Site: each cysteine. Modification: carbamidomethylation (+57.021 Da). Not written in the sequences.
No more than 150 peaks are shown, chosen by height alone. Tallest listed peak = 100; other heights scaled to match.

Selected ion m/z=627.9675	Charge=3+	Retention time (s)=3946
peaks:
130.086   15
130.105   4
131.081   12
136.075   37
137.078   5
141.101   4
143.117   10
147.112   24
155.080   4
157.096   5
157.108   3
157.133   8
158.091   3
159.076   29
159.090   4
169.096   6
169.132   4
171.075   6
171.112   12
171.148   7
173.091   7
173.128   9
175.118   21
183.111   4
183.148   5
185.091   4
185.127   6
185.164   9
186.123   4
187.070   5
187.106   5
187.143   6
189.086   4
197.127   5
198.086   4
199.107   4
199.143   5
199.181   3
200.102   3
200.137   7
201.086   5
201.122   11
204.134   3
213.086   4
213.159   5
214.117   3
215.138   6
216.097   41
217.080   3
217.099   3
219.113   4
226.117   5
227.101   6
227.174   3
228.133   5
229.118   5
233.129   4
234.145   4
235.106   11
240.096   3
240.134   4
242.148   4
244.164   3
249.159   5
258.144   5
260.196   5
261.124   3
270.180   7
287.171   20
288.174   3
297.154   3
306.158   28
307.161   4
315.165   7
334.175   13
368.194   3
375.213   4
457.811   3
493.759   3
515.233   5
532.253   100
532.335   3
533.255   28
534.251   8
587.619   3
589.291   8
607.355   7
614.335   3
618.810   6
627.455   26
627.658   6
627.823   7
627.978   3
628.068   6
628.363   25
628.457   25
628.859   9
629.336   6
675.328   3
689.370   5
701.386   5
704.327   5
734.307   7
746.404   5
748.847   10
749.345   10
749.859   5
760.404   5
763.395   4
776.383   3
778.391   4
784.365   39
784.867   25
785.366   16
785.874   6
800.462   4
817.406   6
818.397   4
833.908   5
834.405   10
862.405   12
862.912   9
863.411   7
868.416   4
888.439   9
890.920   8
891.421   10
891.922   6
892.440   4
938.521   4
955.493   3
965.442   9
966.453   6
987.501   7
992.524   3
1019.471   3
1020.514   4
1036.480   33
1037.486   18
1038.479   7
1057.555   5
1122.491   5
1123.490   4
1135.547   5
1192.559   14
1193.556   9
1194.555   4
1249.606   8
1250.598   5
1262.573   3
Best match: TGGVAFRAPYQSDPEMR
Confidence: high
Also possible: none
Formula: C81H124N24O26S
Monoisotopic mass: 1880.8839 Da
Mass error: -1.7 ppm
Matched intensity: 49%
Cleavages seen: 12 of 16
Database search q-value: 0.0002
Observed mass: 1880.881 Da
Order not fixed by the main ion series: F6-R7, P9-Y10, S12-D13, P14-E15
Fragment ions: 175.118 y1+; 306.158 y2+; 532.253 y4+; 734.307 y6+; 1122.491 y9+; 748.847 y12++; 784.365 y13++; 833.908 y14++; 862.405 y15++; 890.920 y16++; 159.076 b2+; 216.097 b3+; 315.165 b4+; 689.370 b7+; 760.404 b8+; 1020.514 b10+; 157.108 y1-H2O+; 158.091 y1-NH3+; 198.086 b3-H2O+; 297.154 b4-H2O+; 368.194 b5-H2O+; 131.081 a2+; 287.171 a4+; 992.524 a10+; 141.101 internal AP-CO; 143.117 internal VA-CO; 157.096 internal GV; 169.096 internal AP; 171.112 internal VA; 185.091 internal DP-CO; 199.107 internal PE-CO; 213.086 internal DP; 214.117 internal GGV; 219.113 internal AF; 227.101 internal PE; 228.133 internal GVA; 233.129 internal PY-CO; 261.124 internal PY; 375.213 internal AFR; 136.075 imm(Y); 137.078 imm(Y) iso1; 217.099 b3+ iso1; 288.174 a4+ iso1; 307.161 y2+ iso1; 533.255 y4+ iso1; 749.345 y12++ iso1; 784.867 y13++ iso1; 785.366 y13++ iso2; 785.874 y13++ iso3; 862.912 y15++ iso1; 863.411 y15++ iso2; 891.421 y16++ iso1; 891.922 y16++ iso2; 1123.490 y9+ iso1

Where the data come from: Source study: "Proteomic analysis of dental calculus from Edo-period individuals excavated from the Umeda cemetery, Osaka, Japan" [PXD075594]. Experimental condition: organism: Homo sapiens; material: dental calculus (archaeological). The proteins underwent trypsin digestion. Fragment spectra were generated by HCD and measured on Q Exactive Plus.